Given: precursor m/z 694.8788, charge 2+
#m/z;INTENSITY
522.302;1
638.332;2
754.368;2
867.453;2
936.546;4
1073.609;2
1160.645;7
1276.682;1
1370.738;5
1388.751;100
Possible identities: {"IDSHSK[+86.0368]ILYAR": "40%"}
Measured neutral mass: 1387.743 Da
Annotated peaks: y4 at 522.30, y7 at 936.55, y8 at 1073.61, y9 at 1160.65, y10 2+ at 638.33, b6 at 754.37, b7 at 867.45, precursor at 1388.75

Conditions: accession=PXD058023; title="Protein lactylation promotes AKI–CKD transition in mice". Sample source (organism): Mus musculus. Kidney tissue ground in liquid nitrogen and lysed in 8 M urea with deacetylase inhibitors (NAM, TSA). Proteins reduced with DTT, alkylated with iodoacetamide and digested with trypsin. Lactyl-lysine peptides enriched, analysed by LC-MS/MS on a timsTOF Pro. Sample details: material: kidney. Peptides were generated by digestion with trypsin. Tandem mass spectra were obtained on timsTOF Pro. Fragment m/z values are singly charged equivalents where a charge could be assigned, and as recorded otherwise.